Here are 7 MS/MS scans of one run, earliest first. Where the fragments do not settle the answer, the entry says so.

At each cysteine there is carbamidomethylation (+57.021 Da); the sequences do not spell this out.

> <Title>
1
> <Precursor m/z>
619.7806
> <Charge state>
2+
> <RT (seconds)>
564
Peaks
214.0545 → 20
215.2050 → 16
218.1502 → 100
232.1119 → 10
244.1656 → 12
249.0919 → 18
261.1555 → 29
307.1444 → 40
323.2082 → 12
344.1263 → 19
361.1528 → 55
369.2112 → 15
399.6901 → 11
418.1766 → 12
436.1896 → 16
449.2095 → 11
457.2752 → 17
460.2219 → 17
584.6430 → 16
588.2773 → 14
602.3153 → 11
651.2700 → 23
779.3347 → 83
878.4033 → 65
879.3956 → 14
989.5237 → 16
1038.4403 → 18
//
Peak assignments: y2 +CK (307.1444) | y3 +E (436.1896) | y5 +SQ (651.2700) | y7 +GA (779.3347) | y8 +V (878.4033) | y9 +C (1038.4403) | b2 +K(+72.02)C (361.1528) | b3 +V (460.2219) | b5 +GA (588.2773) | y3-18 (418.1766) | b2-17 (344.1263)
First choice: K(+72.02)CVGASQECK
Posterior probability: 90%
Mods: lactylation on K1
Order not fixed by the main ion series: G4-A5, S6-Q7, C9-K10

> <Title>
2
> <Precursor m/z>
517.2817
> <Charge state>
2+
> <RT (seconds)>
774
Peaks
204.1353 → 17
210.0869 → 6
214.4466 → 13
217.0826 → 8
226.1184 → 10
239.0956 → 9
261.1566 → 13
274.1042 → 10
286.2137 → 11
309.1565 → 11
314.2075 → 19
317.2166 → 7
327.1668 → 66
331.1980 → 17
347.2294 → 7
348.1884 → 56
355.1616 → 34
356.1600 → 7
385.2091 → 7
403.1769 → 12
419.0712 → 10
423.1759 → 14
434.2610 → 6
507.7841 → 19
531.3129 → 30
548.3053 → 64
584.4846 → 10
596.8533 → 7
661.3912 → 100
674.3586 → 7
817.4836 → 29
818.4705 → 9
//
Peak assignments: y2 +NK (261.1566) | y3 +S (348.1884) | y4 +K(+72.02) (548.3053) | y5 +L (661.3912) | y5^2+ (331.1980) | y7 +GV (817.4836) | b2 +ES (217.0826) | b3 +G (274.1042) | b4-18 (355.1616) | internal LK(+72.02)-28 (286.2137) | internal LK(+72.02) (314.2075)
First choice: ESGVLK(+72.02)SNK
Posterior probability: 90%
Mods: lactylation on K6
Order not fixed by the main ion series: E1-S2, N8-K9

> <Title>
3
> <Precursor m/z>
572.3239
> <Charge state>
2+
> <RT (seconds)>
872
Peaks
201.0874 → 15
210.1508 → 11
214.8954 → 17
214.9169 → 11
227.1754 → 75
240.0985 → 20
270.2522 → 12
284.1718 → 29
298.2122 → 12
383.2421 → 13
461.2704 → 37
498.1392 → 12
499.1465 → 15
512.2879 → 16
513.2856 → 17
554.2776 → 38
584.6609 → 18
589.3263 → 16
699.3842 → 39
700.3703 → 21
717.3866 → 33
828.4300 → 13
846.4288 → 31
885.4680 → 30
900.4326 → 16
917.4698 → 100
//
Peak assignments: y3 +NK(+72.02)K (461.2704) | y4 +Q (589.3263) | y5 +Q (717.3866) | y6 +E (846.4288) | y7 +A (917.4698) | b2 +LL (227.1754) | b3 +A (298.2122) | y7-17 (900.4326) | internal AE (201.0874)
First choice: LLAEQQNK(+72.02)K
Posterior probability: 85%
Mods: lactylation on K8
Order not fixed by the main ion series: N7-K9

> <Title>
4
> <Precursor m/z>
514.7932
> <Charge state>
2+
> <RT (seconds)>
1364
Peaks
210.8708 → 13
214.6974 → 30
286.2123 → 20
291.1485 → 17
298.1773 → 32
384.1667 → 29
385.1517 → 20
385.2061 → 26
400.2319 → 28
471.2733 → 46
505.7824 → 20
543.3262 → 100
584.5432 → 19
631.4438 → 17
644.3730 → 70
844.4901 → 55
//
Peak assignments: y5 (543.3262) | y6 +T (644.3730) | y7 +K(+72.02) (844.4901) | y8^2+ +P (471.2733) | b3 +SPK(+72.02) (385.2061) | p-18^2+ (505.7824) | internal PK(+72.02) (298.1773)
First choice: SPK(+72.02)TPTGLR
Posterior probability: 90%
Mods: lactylation on K3
Order not fixed by the main ion series: P5-R9

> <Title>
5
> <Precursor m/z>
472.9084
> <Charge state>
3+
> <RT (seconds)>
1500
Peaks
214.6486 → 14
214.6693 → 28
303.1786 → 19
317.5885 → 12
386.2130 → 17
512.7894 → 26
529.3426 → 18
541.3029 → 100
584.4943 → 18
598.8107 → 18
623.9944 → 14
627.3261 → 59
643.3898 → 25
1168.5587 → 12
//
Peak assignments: y6^2+ (386.2130) | y8^2+ +PR (512.7894) | y9^2+ +G (541.3029) | y10^2+ +D (598.8107) | y11^2+ +G (627.3261)
First choice: YGDGPRPPK(+72.02)MAR
Posterior probability: 30%

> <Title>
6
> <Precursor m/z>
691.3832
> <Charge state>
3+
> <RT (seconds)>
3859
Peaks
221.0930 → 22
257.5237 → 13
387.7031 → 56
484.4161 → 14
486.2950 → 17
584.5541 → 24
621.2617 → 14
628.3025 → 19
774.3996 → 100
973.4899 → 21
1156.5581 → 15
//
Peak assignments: y7 (774.3996) | y7^2+ (387.7031) | y10 +AGA (973.4899) | b2 +GY (221.0930)
First choice: GYLGAVKPLAGAAGAPGK(+72.02)GSEK as its M+1 isotope
Posterior probability: 35%
Other candidates: GYLGAVKPLAGAAGAPGKGSEK(+72.02) as its M+1 isotope (confidence 5%)
These differ only in where the modification sits.

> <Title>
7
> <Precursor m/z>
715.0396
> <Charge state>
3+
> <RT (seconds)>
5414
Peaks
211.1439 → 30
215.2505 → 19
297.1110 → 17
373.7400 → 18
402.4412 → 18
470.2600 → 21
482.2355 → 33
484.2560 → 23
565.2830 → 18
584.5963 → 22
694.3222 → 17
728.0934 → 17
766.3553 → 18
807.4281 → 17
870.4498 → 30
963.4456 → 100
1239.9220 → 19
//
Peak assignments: y4 (565.2830) | y5 +E (694.3222) | y8 +PTA (963.4456) | y8^2+ (482.2355) | b8 (870.4498) | b9^2+ +P (484.2560) | internal IP (211.1439)
First choice: FGK(+72.02)HGGTIPIVPTAEFQDR as its M+1 isotope
Posterior probability: 40%

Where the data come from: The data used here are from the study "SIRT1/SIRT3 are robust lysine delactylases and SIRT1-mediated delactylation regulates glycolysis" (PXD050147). Sampled organism(s): Homo sapiens. Sample conditions: strain: HepG2; material: cells; health: hepatoblastoma; genotype: SIRT1 knockout; extract: lysine lactylation peptide enrichment (pan anti-Kla). Protease used: trypsin. The peptide ions were fragmented by HCD; the mass spectrometer was Q Exactive HF.